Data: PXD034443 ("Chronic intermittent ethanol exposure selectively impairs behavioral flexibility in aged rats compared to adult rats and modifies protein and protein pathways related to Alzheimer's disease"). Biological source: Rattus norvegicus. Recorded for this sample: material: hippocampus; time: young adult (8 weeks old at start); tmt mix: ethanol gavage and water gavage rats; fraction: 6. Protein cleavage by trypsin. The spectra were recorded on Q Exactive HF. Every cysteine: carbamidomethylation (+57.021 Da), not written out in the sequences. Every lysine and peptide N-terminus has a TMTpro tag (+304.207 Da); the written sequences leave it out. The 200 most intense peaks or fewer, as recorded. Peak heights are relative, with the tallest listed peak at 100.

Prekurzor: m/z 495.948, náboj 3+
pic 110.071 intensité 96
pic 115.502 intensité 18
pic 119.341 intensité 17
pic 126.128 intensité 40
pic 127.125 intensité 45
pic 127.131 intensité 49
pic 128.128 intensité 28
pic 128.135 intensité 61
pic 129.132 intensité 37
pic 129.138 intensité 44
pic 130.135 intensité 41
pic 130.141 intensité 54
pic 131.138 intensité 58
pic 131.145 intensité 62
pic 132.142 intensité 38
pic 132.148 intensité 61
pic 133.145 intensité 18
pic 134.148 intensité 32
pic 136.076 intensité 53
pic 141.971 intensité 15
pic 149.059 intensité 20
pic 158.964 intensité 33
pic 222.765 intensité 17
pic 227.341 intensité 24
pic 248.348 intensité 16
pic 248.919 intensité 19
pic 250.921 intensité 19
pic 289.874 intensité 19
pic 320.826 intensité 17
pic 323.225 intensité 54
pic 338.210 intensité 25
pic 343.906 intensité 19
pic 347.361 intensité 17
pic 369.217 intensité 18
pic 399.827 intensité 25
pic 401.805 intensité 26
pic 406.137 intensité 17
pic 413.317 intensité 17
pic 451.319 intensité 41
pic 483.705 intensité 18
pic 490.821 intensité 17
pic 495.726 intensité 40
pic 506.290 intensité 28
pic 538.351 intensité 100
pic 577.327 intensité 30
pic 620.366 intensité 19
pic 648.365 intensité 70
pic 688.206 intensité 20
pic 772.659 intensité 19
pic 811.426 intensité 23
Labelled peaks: {"538.351": "y(2)", "110.071": "imm H", "648.365": "b(4)", "131.145": "reporter", "132.148": "reporter", "128.135": "reporter", "131.138": "reporter", "130.141": "reporter", "136.076": "imm Y", "127.131": "reporter", "127.125": "reporter", "129.138": "reporter", "451.319": "y(1)", "130.135": "reporter", "126.128": "reporter", "132.142": "reporter", "129.132": "reporter", "134.148": "reporter", "577.327": "b(3)", "128.128": "reporter", "506.290": "b(2)", "338.210": "y(3)++", "811.426": "b(5)", "620.366": "a(4)", "133.145": "reporter"}
Shortlist: {"NSAAYHSK": "99%"}
Matched intensity: 68%
Cleavages seen: 6 of 7
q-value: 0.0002
From protein: BAR/IMD domain-containing adapter protein 2 (Baiap2, Q6GMN2)
Residues: 207-214
Species: Rattus norvegicus
Residues the ladder does not order: N1-S2